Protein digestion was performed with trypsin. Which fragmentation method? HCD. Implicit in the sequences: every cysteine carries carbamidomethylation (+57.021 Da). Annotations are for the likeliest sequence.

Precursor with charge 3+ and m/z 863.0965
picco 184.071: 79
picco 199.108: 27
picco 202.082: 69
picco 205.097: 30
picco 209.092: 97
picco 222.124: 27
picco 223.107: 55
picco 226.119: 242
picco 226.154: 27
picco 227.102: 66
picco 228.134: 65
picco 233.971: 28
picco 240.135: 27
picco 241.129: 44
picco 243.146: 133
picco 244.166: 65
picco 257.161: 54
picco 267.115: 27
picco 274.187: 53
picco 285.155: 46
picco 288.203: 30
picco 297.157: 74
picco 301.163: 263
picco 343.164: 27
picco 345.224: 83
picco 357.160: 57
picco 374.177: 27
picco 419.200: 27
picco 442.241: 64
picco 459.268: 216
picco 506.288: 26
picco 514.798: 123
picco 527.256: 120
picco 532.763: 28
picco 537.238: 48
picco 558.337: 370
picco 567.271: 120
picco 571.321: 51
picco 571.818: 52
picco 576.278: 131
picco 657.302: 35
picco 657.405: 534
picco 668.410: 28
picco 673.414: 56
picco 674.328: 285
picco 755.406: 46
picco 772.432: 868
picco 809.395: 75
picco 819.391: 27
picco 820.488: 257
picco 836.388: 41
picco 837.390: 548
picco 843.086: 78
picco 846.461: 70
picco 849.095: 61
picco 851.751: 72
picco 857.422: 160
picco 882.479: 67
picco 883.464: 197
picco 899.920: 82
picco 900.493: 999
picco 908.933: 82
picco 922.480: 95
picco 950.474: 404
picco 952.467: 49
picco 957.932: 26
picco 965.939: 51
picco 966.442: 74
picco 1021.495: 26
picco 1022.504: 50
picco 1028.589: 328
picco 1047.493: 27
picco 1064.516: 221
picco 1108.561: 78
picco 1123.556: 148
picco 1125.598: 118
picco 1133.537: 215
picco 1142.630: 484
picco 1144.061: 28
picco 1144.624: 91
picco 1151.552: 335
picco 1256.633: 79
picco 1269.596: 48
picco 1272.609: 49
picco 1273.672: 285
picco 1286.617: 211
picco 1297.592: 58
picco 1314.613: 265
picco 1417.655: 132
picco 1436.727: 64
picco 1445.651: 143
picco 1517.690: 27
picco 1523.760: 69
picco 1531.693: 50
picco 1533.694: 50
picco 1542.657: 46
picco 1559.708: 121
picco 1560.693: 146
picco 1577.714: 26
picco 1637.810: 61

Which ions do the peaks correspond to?
m/z 274.187: y(2) +VR
m/z 345.224: y(3) +A
m/z 459.268: y(4) +N
m/z 558.337: y(5) +V
m/z 657.405: y(6) +V
m/z 772.432: y(7) +D
m/z 900.493: y(8) +Q
m/z 1028.589: y(9) +K
m/z 514.798: y(9)(2+)
m/z 1142.630: y(10) +N
m/z 571.818: y(10)(2+)
m/z 1273.672: y(11) +M
m/z 1436.727: y(12) +Y
m/z 1523.760: y(13) +S
m/z 1637.810: y(14) +N
m/z 1144.061: y(19)(2+)
m/z 301.163: b(2) +[+43.0058]-TR
m/z 527.256: b(4) +PE
m/z 674.328: b(5) +F
m/z 837.390: b(6) +Y
m/z 419.200: b(6)(2+)
m/z 950.474: b(7) +L
m/z 1064.516: b(8) +N
m/z 532.763: b(8)(2+)
m/z 1151.552: b(9) +S
m/z 576.278: b(9)(2+)
m/z 1314.613: b(10) +Y
m/z 1445.651: b(11) +M
m/z 1559.708: b(12) +N
m/z 965.939: b(15)(2+) +KQD
m/z 257.161: y(2)-NH3
m/z 442.241: y(4)-NH3
m/z 755.406: y(7)-NH3
m/z 882.479: y(8)-H2O
m/z 883.464: y(8)-NH3
m/z 506.288: y(9)-NH3(2+)
m/z 1125.598: y(10)-NH3
m/z 1256.633: y(11)-NH3
m/z 1022.504: y(17)-NH3(2+)
m/z 657.302: b(5)-NH3
m/z 1047.493: b(8)-NH3
m/z 1133.537: b(9)-H2O
m/z 567.271: b(9)-H2O(2+)
m/z 1297.592: b(10)-NH3
m/z 1542.657: b(12)-NH3
m/z 899.920: b(14)-NH3(2+)
m/z 809.395: a(6)
m/z 922.480: a(7)
m/z 1123.556: a(9)
m/z 1286.617: a(10)
m/z 1417.655: a(11)
m/z 1531.693: a(12)
m/z 857.422: precursor-NH3(3+)
m/z 184.071: int. NS-H2O
m/z 199.108: int. PE-CO
m/z 202.082: int. NS
m/z 209.092: int. PE-H2O
m/z 227.102: int. PE
m/z 228.134: int. LN
m/z 243.146: int. NK
m/z 285.155: int. VNA
m/z 343.164: int. QDV
m/z 537.238: int. PEFY
m/z 966.442: b(15)(2+) M+1

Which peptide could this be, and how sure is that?
[+43.0058]-TRPEFYLNSYMNKQDVVNAVR (confidence 99%)

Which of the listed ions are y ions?
y2, y3, y4, y5, y6, y7, y8, y9, y10, y11, y12, y13, y14 and y19.

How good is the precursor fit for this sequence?
The computed m/z is 863.0956; the error is therefore +1.1 ppm.